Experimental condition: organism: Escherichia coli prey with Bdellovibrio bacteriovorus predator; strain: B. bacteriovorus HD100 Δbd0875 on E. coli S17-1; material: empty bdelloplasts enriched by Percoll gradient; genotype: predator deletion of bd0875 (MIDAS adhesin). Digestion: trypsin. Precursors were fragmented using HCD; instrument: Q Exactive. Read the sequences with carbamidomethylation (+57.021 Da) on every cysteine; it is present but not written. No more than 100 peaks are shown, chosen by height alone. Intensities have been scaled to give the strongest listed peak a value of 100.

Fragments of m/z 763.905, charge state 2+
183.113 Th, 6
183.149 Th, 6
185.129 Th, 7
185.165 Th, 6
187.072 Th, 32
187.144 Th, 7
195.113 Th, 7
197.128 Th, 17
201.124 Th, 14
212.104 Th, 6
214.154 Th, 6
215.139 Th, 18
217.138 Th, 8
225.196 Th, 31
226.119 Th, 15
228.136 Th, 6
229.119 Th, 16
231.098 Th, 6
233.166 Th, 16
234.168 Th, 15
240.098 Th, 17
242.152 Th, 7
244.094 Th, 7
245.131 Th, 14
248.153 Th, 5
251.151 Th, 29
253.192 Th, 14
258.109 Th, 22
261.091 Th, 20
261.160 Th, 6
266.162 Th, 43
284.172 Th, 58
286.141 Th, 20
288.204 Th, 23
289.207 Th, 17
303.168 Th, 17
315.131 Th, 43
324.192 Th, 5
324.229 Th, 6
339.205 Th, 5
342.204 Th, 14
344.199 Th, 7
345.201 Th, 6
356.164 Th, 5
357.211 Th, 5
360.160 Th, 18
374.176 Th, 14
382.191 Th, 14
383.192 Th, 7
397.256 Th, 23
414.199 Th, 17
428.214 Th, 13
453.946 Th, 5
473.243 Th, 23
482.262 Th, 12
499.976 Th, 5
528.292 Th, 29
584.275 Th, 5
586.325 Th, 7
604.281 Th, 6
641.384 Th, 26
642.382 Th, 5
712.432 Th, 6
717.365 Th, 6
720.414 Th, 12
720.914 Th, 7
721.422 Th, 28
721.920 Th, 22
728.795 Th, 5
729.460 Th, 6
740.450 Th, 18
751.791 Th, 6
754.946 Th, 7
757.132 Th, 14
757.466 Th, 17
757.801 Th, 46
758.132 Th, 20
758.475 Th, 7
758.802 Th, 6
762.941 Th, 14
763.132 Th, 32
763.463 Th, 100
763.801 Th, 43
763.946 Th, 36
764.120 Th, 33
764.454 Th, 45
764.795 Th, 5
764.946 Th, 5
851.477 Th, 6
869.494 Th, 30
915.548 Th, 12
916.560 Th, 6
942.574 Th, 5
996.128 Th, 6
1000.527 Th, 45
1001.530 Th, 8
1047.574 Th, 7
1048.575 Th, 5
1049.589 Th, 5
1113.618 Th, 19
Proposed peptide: VGEQLMEVLMLHK
Confidence in the match: 99%
Lower-ranked matches: none found
Modifications: none; Elemental formula: C67H115N17O19S2; Monoisotopic mass: 1525.7997 Da; Matched intensity: 32%; Order taken from the database: V1-E3, H12-K13
Fragment assignments: 284.172 y2 +HK, 397.256 y3 +L, 528.292 y4 +M, 641.384 y5 +L, 740.450 y6 +V, 869.494 y7 +E, 1000.527 y8 +M, 1113.618 y9 +L, 286.141 b3 +VGE, 414.199 b4 +Q, 266.162 y2-18, 851.477 y7-18, 315.131 internal GEQ, 324.192 internal EVL-18, 342.204 internal EVL, 344.199 internal VLM, 356.164 internal LME-18, 360.160 internal MEV, 374.176 internal LME, 382.191 internal MLH, 428.214 internal GEQL, 473.243 internal LMEV, 383.192 internal MLH M+1, 642.382 y5 M+1, 1001.530 y8 M+1